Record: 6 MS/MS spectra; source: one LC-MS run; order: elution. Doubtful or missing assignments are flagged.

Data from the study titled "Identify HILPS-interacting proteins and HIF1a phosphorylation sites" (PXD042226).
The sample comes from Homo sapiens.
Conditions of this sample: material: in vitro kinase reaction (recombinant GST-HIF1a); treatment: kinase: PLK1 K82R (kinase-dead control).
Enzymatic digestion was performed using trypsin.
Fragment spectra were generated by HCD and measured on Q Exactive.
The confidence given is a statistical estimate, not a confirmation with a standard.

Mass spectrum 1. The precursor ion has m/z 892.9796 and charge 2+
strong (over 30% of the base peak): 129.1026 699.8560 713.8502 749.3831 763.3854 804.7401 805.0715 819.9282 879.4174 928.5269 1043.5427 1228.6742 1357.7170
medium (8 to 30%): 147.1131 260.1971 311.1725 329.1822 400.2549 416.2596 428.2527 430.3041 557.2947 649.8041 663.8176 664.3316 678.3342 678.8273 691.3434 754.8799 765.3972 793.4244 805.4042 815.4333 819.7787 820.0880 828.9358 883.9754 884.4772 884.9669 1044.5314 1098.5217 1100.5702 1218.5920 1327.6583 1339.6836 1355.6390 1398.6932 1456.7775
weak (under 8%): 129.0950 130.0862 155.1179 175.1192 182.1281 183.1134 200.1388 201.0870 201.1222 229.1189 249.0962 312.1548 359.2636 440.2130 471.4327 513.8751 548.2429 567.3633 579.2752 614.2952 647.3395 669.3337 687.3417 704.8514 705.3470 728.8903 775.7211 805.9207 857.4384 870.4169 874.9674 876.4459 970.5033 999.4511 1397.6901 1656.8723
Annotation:
* 129.1026 = y1-H2O
* 130.0862 = y1-NH3
* 147.1131 = y1
* 182.1281 = b2-H2O
* 183.1134 = b2-NH3
* 200.1388 = b2
* 201.0870 = internal AE
* 201.1222 = internal EV-CO
* 229.1189 = internal EV
* 260.1971 = y2
* 311.1725 = b3-H2O
* 312.1548 = b3-NH3
* 329.1822 = b3
* 359.2636 = y3
* 400.2549 = a4
* 428.2527 = b4
* 430.3041 = y4
* 557.2947 = b5
* 567.3633 = y5
* 669.3337 = b12-H2O^2
* 678.3342 = b12^2
* 704.8514 = b13-H2O^2
* 705.3470 = b13-NH3^2
* 713.8502 = b13^2
* 728.8903 = y13^2
* 754.8799 = b14-NH3^2
* 763.3854 = b14^2
* 793.4244 = y14^2
* 815.4333 = y7
* 819.9282 = b15^2
* 828.9358 = y15^2
* 857.4384 = b8
* 883.9754 = precursor-H2O^2
* 884.4772 = precursor-NH3^2
* 928.5269 = y8
* 1043.5427 = y9
* 1218.5920 = b11
* 1228.6742 = y11
* 1327.6583 = a12
* 1339.6836 = y12-H2O
* 1355.6390 = b12
* 1357.7170 = y12
* 1456.7775 = y13
* 1656.8723 = y15
ID: KAEVEGKDLPEHAVLK, carrying a sodium ion in place of a proton (+21.982 Da) at an undetermined site [fairly high, 90%]

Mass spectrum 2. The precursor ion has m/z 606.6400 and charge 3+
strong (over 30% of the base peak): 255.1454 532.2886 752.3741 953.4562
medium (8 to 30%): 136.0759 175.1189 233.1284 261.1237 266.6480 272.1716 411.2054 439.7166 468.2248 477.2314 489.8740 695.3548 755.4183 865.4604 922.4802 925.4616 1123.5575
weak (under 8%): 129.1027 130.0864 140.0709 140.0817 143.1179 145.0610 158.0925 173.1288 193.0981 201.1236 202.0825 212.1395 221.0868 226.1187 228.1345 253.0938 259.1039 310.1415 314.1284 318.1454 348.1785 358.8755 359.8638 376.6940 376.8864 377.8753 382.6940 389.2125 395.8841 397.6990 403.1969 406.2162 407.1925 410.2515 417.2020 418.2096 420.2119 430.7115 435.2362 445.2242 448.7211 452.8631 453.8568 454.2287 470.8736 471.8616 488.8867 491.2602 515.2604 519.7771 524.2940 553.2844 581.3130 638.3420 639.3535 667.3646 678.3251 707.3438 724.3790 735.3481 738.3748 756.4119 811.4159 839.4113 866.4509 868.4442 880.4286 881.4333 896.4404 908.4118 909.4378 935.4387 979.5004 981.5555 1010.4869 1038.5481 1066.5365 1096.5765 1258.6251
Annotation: no assignments
ID: unknown

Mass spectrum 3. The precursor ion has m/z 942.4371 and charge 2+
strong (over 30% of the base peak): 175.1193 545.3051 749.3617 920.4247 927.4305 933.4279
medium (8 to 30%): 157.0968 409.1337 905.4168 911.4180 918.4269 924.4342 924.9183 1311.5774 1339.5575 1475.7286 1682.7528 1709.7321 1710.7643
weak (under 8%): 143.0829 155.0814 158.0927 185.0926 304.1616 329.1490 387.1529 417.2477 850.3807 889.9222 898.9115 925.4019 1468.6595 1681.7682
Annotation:
* 157.0968 = a2
* 158.0927 = y1-NH3
* 175.1193 = y1
* 185.0926 = b2
* 304.1616 = y2
* 409.1337 = b4
* 417.2477 = y3
* 545.3051 = y4
* 850.3807 = y16^2
* 889.9222 = y17-H2O^2
* 898.9115 = y17^2
* 933.4279 = precursor-H2O^2
* 1339.5575 = b14
* 1475.7286 = y14
* 1681.7682 = y16-H2O
* 1682.7528 = y16-NH3
* 1709.7321 = b17
ID: SPSDSSTASTPVAEQIER + a sodium ion in place of a proton (+21.982 Da) (site open) [low, 40%]

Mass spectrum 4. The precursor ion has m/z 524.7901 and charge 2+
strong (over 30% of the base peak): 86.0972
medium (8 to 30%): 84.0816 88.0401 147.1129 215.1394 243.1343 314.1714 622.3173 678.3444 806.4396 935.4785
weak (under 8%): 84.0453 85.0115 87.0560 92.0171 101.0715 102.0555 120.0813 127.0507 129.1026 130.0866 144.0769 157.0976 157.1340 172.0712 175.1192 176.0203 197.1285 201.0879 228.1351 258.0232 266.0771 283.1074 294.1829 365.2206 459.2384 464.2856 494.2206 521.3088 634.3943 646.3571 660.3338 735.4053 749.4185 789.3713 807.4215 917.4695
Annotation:
* 84.0453 = Imm-E-H2O
* 84.0816 = Imm-K-NH3
* 86.0972 = Imm-L/I
* 101.0715 = Imm-Q
* 102.0555 = Imm-E
* 129.1026 = y1-H2O
* 130.0866 = y1-NH3
* 147.1129 = y1
* 201.0879 = internal EA
* 215.1394 = a2
* 243.1343 = b2
* 314.1714 = b3
* 459.2384 = y8-H2O^2
* 622.3173 = y5
* 735.4053 = y6
* 806.4396 = y7
* 917.4695 = y8-H2O
* 935.4785 = y8
ID: IEAIPQIDK with a sodium ion in place of a proton (+21.982 Da) (unlocalised) [fairly high, 90%]

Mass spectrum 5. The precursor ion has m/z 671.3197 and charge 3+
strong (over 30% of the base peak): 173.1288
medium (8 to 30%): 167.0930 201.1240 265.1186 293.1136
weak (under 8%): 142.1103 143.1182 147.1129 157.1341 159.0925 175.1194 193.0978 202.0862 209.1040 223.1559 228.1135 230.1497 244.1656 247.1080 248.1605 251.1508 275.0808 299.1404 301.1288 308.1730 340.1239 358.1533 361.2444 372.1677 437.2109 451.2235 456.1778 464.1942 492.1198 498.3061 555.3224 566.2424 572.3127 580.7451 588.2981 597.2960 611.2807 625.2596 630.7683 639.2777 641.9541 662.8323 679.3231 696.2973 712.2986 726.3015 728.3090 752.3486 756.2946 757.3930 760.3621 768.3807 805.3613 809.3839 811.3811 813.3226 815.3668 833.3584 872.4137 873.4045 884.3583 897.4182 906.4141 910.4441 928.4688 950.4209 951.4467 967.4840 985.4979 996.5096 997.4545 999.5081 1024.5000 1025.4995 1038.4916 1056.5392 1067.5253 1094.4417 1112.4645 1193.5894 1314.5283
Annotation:
* 147.1129 = y1
* 173.1288 = a2
* 201.1240 = b2
* 209.1040 = internal HA
* 230.1497 = y2-H2O
* 248.1605 = y2
* 265.1186 = internal YE-CO
* 293.1136 = internal YE
* 301.1288 = internal YH
* 308.1730 = internal H(cam)L
* 361.2444 = y3
* 372.1677 = internal YHA
* 437.2109 = internal HALD
* 456.1778 = internal YEY
* 464.1942 = internal YYH
* 555.3224 = y4
* 588.2981 = y10-H2O^2
* 597.2960 = y10^2
* 757.3930 = y6
* 760.3621 = y12^2
* 872.4137 = y7
* 897.4182 = y14-H2O^2
* 906.4141 = y14^2
* 967.4840 = y8-H2O
* 985.4979 = y8
* 1056.5392 = y9
* 1193.5894 = y10
ID: SIYEYYHALDSDH(cam)LTK [low, 45%]; or SIYEYYHALDSD(cam)HLTK [very low, 25%]

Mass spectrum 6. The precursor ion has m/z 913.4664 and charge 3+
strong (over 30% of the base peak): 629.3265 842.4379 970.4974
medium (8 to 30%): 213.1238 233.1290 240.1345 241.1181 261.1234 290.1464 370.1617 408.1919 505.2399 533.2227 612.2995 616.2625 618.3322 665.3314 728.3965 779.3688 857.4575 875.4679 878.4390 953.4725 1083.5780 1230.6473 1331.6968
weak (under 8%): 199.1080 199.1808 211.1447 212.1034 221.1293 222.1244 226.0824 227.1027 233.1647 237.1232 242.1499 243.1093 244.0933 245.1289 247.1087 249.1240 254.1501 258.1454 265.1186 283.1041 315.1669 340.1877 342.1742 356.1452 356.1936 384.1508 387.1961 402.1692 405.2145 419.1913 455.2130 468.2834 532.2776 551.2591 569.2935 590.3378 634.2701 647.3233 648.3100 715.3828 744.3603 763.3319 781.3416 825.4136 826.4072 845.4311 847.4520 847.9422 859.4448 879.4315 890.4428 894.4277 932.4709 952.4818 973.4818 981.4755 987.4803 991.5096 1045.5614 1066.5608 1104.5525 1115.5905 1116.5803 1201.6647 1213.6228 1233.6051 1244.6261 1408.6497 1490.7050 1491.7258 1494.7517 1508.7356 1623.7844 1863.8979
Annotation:
* 211.1447 = internal PI
* 221.1293 = internal TF-CO
* 233.1290 = internal PY-CO
* 237.1232 = internal YT-CO
* 240.1345 = b2-H2O
* 241.1181 = b2-NH3
* 242.1499 = internal IQ
* 243.1093 = internal QN
* 245.1289 = internal FP
* 247.1087 = internal YT-H2O
* 249.1240 = internal TF
* 258.1454 = b2
* 261.1234 = internal PY
* 265.1186 = internal YT
* 290.1464 = y2
* 315.1669 = y5^2
* 340.1877 = internal PLE
* 356.1936 = internal IQN
* 370.1617 = internal PE(me)E
* 408.1919 = internal PYF
* 419.1913 = y3
* 455.2130 = internal PLED
* 532.2776 = y4
* 533.2227 = internal PE(me)EY
* 612.2995 = y5-NH3
* 618.3322 = internal PYFPI
* 629.3265 = y5
* 634.2701 = internal PE(me)EYT
* 647.3233 = b5-H2O
* 648.3100 = b5-NH3
* 665.3314 = b5
* 715.3828 = internal PYFPIP
* 728.3965 = y6
* 781.3416 = internal PE(me)EYTF
* 825.4136 = y7-NH3
* 842.4379 = y7
* 857.4575 = b7-H2O
* 875.4679 = b7
* 932.4709 = y15^2
* 952.4818 = y8-H2O
* 953.4725 = y8-NH3
* 970.4974 = y8
* 1066.5608 = y9-NH3
* 1083.5780 = y9
* 1115.5905 = b9
* 1213.6228 = y10-NH3
* 1230.6473 = y10
* 1244.6261 = b10
* 1331.6968 = y11
* 1494.7517 = y12
* 1508.7356 = b12
* 1863.8979 = y15
ID: EKPYFPIPE(me)EYTFIQNVPLEDR [medium, 75%]; or EKPYFPIPEE(me)YTFIQNVPLEDR [very low, 15%]